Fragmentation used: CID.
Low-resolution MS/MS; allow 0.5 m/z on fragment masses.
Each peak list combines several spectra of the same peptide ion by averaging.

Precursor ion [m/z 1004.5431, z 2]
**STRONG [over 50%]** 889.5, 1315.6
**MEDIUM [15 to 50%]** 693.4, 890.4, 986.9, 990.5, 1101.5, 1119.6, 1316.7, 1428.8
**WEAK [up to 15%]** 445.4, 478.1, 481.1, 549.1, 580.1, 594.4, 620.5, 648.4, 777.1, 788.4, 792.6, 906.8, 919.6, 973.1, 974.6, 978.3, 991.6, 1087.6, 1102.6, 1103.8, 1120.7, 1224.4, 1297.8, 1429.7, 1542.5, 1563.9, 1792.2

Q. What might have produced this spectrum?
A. VAFYVLPDLTPPSYNIAK [almost certain]

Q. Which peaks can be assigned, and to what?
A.
y4 445.4
b4 481.1
b6 693.4
y7 792.6
y8 889.5
y8 M+1 890.4
y16^2 919.6
y9 990.5
y9 M+1 991.6
b10-H2O 1101.5
b10-H2O M+1 1102.6
b10 1119.6
b10 M+1 1120.7
y12-H2O 1297.8
y12 1315.6
y12 M+1 1316.7
y13 1428.8
y13 M+1 1429.7
b14 1563.9